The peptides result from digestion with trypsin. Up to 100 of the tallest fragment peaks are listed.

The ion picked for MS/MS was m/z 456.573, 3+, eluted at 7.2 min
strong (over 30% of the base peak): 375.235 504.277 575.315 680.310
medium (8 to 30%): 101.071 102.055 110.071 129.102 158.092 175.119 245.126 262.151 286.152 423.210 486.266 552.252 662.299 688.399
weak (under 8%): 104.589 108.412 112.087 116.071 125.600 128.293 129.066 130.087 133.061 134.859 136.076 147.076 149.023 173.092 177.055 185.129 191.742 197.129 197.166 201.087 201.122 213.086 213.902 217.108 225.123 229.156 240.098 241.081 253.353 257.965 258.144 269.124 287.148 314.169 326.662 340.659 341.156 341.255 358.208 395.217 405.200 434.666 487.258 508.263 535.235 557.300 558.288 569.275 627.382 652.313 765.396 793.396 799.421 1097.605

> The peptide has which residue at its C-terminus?
Arginine (R).

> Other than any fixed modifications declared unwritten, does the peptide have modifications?
No modifications to list.

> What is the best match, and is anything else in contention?
ERHEQIAEISR
Estimated confidence: 99%

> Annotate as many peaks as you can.
175.119 y1, 262.151 y2, 375.235 y3, 504.277 y4, 575.315 y5, 688.399 y6, 286.152 b2, 423.210 b3, 552.252 b4, 680.310 b5, 340.659 b5(2+), 793.396 b6, 158.092 y1-NH3, 245.126 y2-NH3, 358.208 y3-NH3, 486.266 y4-H2O, 557.300 y5-H2O, 558.288 y5-NH3, 269.124 b2-NH3, 405.200 b3-H2O, 662.299 b5-H2O, 102.055 a1, 395.217 a3, 652.313 a5, 765.396 a6, 173.092 int(AE-CO), 185.129 int(IA), 201.087 int(AE), 201.122 int(IS), 314.169 int(IAE), 101.071 immonium Q, 110.071 immonium H, 112.087 immonium R-NH3

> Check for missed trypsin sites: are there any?
The number of missed sites is 1: after R2.

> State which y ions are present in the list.
y1, y2, y3, y4, y5 and y6.

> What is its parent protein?
Replicative DNA helicase DnaB (dnaB, O25916, Helicobacter pylori), residues 326 to 336.

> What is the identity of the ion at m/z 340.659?
It is b5(2+) at m/z 340.659: the first 5 residues (ERHEQ), charge 2+.